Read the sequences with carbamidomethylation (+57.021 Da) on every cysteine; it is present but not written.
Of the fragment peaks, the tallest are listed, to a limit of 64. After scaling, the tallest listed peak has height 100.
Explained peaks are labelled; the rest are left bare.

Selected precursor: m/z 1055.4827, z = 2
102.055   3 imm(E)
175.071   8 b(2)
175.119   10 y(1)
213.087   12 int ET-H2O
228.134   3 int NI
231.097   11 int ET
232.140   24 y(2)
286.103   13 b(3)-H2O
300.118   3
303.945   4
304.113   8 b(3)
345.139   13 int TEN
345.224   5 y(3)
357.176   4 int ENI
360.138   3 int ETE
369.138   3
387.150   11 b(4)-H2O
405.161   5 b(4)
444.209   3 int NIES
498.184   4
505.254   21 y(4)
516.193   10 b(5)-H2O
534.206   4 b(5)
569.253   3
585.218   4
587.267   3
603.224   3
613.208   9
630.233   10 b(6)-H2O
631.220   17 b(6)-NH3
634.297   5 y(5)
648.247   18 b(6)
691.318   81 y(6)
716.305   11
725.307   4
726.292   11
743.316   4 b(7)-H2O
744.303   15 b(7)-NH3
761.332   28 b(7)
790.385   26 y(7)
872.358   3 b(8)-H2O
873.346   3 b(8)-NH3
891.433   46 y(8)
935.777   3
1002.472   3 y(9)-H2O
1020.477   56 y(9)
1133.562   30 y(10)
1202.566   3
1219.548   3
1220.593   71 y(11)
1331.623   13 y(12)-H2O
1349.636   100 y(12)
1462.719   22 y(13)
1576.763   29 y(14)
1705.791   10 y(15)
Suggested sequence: SSETENIESLETVGECLGR
Reliability: high
Modifications: only the fixed ones
Elemental formula: C84H140N24O37S
Calculated mass: 2108.9532 Da
Precursor mass error: -1.1 ppm
Matched intensity: 91%
Cleavages seen: 17 of 18
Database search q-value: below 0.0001
Protein: Nestin (Nes, Q6P5H2)
Taxon: Mus musculus
Neutral mass: 2108.951 Da
Stretches of unproven order: none

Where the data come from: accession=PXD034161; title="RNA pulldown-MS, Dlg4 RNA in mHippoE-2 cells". This one is from Mus musculus. The sample: strain: mHippoE-2; material: hippocampal cell line lysate; extract: RNA pulldown, streptavidin-agarose, biotin elution. Enzyme used for proteolysis: trypsin. The spectra were recorded on Q Exactive HF.